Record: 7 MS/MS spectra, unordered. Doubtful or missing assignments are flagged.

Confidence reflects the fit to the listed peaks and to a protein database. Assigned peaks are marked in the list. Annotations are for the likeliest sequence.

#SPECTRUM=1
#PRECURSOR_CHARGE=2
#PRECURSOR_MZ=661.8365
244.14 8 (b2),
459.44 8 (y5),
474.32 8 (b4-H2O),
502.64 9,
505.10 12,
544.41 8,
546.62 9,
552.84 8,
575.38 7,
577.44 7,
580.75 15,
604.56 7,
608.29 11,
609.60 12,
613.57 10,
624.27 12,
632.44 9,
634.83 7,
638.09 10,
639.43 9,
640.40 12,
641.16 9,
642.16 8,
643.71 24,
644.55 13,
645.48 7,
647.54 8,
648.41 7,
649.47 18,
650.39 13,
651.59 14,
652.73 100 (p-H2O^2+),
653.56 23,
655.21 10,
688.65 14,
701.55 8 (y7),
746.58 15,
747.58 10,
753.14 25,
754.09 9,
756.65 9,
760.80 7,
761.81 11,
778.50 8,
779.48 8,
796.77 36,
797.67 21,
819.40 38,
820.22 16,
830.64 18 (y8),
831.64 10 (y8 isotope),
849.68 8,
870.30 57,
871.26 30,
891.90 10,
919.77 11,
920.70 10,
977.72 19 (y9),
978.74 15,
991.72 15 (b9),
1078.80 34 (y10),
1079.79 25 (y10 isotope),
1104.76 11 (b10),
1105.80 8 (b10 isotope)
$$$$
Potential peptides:
1) NETFEEIAGLAK isolated at M+1: firm, 99%
Theoretical neutral mass: 1320.6561 Da
Explained intensity: 28%

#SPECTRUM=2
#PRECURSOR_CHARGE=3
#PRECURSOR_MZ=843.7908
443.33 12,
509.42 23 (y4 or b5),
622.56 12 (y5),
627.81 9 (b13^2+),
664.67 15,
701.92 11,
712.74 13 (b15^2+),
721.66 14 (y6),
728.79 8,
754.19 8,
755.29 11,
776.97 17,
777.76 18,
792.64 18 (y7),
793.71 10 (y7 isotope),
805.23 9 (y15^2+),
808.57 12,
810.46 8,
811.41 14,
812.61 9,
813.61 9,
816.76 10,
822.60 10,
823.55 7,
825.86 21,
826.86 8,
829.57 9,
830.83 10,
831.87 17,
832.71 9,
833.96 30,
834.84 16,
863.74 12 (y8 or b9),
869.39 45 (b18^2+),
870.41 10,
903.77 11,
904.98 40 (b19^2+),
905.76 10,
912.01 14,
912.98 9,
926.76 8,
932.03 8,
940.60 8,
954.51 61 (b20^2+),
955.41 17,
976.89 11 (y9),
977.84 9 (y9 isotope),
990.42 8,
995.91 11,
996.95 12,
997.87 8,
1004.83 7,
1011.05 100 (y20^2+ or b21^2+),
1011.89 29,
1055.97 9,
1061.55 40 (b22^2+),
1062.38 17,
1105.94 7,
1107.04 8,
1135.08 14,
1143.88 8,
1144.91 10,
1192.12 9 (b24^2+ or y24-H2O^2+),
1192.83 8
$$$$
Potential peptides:
1) KDGHAVVVGGGYIGLELAAVLTM[+15.9949]NK isolated at M+1: firm, 99%
Theoretical neutral mass: 2527.3468 Da
Explained intensity: 44%

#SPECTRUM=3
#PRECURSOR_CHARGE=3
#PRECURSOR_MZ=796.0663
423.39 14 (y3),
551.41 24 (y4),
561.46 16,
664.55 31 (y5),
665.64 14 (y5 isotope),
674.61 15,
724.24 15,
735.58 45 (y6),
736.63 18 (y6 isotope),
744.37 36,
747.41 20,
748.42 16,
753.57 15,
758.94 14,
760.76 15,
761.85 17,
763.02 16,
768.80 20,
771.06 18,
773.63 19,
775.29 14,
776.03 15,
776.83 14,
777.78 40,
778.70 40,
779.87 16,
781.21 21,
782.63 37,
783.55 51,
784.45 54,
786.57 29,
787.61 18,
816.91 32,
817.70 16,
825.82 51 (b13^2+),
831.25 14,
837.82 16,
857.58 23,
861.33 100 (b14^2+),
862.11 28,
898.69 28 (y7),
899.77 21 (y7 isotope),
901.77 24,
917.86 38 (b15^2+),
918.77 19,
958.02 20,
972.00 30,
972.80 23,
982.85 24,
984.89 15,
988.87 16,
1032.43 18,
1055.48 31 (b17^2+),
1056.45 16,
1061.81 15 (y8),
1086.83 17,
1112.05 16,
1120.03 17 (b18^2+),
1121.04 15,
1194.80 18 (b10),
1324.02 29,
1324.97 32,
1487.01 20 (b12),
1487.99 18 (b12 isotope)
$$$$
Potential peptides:
1) LPPWLTEEDIEYYALQFEK isolated at M+2: good, 85%
Theoretical neutral mass: 2383.1624 Da
Explained intensity: 32%

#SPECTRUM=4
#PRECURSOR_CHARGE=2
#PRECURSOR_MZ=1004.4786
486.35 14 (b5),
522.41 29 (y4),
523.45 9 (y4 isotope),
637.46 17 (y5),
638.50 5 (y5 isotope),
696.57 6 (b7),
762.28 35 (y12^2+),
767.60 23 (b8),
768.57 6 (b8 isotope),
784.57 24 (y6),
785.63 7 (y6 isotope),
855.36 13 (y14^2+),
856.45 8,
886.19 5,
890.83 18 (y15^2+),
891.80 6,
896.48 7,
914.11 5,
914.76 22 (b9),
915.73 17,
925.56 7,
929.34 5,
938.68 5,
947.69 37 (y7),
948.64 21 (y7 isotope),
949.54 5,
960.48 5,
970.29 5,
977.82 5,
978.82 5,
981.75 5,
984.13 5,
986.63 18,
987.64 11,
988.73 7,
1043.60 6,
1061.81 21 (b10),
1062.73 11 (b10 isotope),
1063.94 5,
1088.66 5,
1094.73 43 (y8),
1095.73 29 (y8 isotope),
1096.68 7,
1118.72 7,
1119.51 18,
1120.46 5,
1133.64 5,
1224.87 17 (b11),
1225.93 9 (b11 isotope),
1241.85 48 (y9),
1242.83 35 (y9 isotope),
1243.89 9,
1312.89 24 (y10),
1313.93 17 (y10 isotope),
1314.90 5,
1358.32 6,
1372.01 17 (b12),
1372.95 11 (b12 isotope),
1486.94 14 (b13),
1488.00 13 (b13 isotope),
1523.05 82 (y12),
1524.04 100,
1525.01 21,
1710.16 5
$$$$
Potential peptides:
1) DLAGEPLAFFYFDPYSR: firm, 99%
Theoretical neutral mass: 2006.9414 Da
Explained intensity: 67%

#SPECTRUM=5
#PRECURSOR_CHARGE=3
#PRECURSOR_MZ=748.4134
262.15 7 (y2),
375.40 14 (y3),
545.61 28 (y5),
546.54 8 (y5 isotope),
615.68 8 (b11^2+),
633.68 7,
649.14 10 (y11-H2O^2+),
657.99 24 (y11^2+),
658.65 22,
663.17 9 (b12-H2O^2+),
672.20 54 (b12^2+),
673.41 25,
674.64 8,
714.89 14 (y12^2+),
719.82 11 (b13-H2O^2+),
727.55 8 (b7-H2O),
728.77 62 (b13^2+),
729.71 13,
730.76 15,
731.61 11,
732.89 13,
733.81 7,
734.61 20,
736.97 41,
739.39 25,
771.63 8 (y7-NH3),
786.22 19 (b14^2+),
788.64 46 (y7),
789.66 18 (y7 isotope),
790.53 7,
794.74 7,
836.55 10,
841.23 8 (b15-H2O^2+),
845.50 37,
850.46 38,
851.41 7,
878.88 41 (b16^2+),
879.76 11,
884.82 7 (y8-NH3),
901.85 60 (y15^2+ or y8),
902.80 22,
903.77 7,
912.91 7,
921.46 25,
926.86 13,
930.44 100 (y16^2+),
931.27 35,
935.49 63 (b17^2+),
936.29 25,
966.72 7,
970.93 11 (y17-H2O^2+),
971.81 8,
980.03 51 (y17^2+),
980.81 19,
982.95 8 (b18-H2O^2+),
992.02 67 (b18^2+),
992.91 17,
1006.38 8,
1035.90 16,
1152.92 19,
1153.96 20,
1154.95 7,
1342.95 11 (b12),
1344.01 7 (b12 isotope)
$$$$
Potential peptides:
1) ADVVGLW[+3.9949]ALHYLLDQGLLSR: good, 85%
Theoretical neutral mass: 2242.2110 Da
Explained intensity: 57%

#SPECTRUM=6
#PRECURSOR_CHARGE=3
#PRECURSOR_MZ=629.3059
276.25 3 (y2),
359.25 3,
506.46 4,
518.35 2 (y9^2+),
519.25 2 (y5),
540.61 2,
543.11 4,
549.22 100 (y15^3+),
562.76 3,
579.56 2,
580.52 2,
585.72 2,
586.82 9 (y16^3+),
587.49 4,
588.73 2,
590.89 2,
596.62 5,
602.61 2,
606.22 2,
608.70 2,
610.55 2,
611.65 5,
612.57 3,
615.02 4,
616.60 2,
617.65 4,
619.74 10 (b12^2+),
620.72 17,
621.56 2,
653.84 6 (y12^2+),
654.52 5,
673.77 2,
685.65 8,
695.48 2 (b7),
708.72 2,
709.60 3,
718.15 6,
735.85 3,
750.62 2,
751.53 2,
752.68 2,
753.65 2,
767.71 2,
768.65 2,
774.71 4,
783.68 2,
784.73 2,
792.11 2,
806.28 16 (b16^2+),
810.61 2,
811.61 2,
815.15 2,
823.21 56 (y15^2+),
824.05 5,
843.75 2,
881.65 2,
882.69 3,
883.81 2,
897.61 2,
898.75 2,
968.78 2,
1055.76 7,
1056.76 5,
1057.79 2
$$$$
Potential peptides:
1) AGLPLQN[+0.9840]GVSHYEAGDTR: good, 95%
Theoretical neutral mass: 1884.8966 Da
Explained intensity: 55%

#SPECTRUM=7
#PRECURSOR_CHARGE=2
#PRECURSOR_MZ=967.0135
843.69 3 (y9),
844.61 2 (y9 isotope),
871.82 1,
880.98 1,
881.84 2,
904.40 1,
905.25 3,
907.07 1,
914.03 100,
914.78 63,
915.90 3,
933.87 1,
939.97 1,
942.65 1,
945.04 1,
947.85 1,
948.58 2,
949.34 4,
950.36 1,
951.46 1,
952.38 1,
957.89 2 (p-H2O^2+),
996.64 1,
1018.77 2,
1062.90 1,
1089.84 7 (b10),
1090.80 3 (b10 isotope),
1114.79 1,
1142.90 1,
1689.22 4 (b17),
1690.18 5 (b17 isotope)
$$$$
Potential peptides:
1) RVNFTAESLAPSAGSSLPK isolated at M+1: tentative, 45%

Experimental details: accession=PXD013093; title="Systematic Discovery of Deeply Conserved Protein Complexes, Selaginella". Source species: Selaginella moellendorffii. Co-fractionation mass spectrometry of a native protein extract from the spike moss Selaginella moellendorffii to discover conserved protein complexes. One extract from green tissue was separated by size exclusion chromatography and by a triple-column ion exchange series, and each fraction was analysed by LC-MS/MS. The peptides come from proteins digested with trypsin. Spectrometer: Orbitrap Fusion Lumos. The fragment scans are low resolution (about ±0.5 m/z).